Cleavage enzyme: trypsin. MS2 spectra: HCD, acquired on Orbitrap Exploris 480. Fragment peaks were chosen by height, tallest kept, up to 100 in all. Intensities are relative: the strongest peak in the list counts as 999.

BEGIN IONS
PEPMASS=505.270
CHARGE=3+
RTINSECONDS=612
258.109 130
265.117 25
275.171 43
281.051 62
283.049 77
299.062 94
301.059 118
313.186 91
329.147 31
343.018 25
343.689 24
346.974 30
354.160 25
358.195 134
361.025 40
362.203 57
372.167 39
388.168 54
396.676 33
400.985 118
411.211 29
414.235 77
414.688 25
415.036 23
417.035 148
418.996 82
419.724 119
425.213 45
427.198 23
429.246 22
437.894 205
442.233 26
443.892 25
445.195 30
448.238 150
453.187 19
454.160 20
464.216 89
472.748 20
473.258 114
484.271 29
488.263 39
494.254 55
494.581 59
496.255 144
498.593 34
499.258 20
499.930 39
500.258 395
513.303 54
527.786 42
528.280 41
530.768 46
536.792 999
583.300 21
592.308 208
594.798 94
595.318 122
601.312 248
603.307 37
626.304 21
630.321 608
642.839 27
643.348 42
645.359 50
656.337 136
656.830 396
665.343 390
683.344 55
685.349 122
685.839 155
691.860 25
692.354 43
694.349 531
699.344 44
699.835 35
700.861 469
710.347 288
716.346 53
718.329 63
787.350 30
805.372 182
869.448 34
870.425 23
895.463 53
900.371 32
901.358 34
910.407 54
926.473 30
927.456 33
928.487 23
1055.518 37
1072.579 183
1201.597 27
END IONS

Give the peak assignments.
mz,ion
275.17,y(3)
362.20,y(4)
645.36,y(7)
488.26,y(10)++
1072.58,y(11)
536.79,y(11)++
1201.60,y(12)
601.31,y(12)++
665.34,y(13)++
700.86,y(14)++
313.19,b(3)
442.23,b(4)
626.30,b(6)
869.45,b(8)
527.79,y(11)-H2O++
528.28,y(11)-NH3++
592.31,y(12)-H2O++
656.34,y(13)-H2O++
656.83,y(13)-NH3++
691.86,y(14)-H2O++
692.35,y(14)-NH3++
414.24,a(4)
499.26,prec-H2O+++
329.15,internal AQE

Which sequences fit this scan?
- LAQEPSSRPSVSAGK [99%]

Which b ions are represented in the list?
b3, b4, b6 and b8.

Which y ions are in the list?
y3, y4, y7, y10, y11, y12, y13 and y14.